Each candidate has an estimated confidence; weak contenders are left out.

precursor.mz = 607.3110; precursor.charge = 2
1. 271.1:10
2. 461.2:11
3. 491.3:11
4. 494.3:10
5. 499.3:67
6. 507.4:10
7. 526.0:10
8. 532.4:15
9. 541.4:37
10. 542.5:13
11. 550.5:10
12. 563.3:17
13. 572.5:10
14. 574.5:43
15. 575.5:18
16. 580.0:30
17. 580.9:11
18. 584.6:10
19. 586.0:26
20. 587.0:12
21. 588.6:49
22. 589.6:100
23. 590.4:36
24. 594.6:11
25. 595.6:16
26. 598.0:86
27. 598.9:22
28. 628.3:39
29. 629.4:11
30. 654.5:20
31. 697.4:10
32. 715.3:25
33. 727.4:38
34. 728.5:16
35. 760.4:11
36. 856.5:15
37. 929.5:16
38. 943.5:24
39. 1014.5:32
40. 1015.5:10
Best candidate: AQASEVEPLRN (prob. 0.99)
Elemental formula: C50H84N16O19; Precursor mass error: -2.0 ppm; Share of listed intensity explained: 44%; Bonds covered: 7 of 10; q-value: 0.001; Measured neutral mass: 1212.607 Da
Ion assignments: 499.3 is y4, 628.3 is y5 +E, 727.4 is y6 +V, 856.5 is y7 +E, 943.5 is y8 +S, 1014.5 is y9 +A, 271.1 is b3 +AQA, 715.3 is b7, 541.4 is b10++ +PLR, 697.4 is b7-H2O, 598.0 is p-H2O++, 629.4 is y5 iso1, 728.5 is y6 iso1, 1015.5 is y9 iso1

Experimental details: Proteins were cut into peptides with trypsin. Mass spectrometer: LTQ Orbitrap Velos. Fragmentation method: CID. Low-resolution MS/MS; allow 0.5 m/z on fragment masses.